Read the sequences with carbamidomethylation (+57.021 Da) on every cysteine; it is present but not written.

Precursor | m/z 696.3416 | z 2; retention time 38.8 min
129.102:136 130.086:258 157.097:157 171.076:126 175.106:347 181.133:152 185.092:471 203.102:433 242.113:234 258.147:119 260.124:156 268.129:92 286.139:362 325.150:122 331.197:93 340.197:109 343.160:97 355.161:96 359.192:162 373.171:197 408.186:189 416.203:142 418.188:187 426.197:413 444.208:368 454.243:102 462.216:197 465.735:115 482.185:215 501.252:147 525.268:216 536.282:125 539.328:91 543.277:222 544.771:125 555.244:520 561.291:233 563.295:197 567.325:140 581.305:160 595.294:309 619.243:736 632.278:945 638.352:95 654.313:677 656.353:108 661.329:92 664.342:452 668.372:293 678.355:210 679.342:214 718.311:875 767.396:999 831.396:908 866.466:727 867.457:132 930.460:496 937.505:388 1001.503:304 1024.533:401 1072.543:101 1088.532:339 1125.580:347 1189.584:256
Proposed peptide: TTTSAVIVHCM[+15.9949]R
ID confidence: very strong, 99%
Chemical formula: C56H98N18O19S2
Cleavages seen: 8 of 11
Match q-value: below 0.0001
Source protein: Carboxylesterase 1F (Ces1f, Q91WU0)
Species: Mus musculus
Precursor neutral mass: 1390.669 Da
Assigned peaks: 482.185 [y3], 619.243 [y4], 718.311 [y5], 831.396 [y6], 416.203 [y6++], 930.460 [y7], 465.735 [y7++], 1001.503 [y8], 501.252 [y8++], 1088.532 [y9], 544.771 [y9++], 1189.584 [y10], 595.294 [y10++], 203.102 [b2], 462.216 [b5], 561.291 [b6], 418.188 [y3-CH4SO], 555.244 [y4-CH4SO], 654.313 [y5-CH4SO], 767.396 [y6-CH4SO], 866.466 [y7-CH4SO], 937.505 [y8-CH4SO], 1024.533 [y9-CH4SO], 1125.580 [y10-CH4SO], 563.295 [y10-CH4SO++], 185.092 [b2-H2O], 286.139 [b3-H2O], 373.171 [b4-H2O], 444.208 [b5-H2O], 543.277 [b6-H2O], 175.106 [a2], 664.342 [p-CH4SO++], 242.113 [int(TSA-H2O)], 258.147 [int(SAV)], 260.124 [int(TSA)], 359.192 [int(TSAV)]

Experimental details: Sample: Mus musculus. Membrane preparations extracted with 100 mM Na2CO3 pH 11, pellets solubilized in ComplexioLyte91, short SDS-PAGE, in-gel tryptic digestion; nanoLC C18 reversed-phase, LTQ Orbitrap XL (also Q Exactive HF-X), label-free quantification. Sample details: genotype: wild type; material: kidney; extract: integral membrane fraction (carbonate-extracted); time: adult. Digested with trypsin.